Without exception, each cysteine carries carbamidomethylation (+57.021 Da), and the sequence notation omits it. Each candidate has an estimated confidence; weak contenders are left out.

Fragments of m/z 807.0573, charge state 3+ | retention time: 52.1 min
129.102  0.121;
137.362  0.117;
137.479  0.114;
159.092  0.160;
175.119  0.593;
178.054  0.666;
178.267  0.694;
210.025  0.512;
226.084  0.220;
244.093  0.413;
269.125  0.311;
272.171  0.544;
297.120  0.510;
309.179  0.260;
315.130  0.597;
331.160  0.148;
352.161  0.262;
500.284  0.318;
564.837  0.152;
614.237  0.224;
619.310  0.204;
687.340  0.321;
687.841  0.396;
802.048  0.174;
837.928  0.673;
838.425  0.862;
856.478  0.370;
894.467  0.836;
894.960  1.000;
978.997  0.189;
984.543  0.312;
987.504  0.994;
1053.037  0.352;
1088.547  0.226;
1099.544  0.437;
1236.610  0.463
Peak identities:
y16^2 987.504
y14^2 isotope 838.425
y15^2 894.467
y14^2 837.928
b3 315.130
y1 175.119
b3-H2O 297.120
y10 1236.610
y9 1099.544
b2 244.093
y11^2 isotope 687.841
y7 856.478
y17^2 1053.037
y11^2 687.340
y4 500.284
y8 984.543
y18^2 1088.547
b5-H2O 614.237
b2-H2O 226.084
y16-NH3^2 978.997
imm(W) 159.092
Putative peptide: ENAMWLSTIHHDQPMKPLDR (confidence 0.99)
Modified residues: none
Formula: C105H163N31O31S2
Precursor error: -3.0 ppm
Observed mass: 2418.150 Da

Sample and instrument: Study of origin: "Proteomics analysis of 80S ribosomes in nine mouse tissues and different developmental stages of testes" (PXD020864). The analysed material came from Mus musculus. Recorded for this sample: material: liver; time: adult; extract: 80S ribosome (monosome) proteins. Cleaved with trypsin. MS/MS on Orbitrap Fusion Lumos, fragmentation by HCD.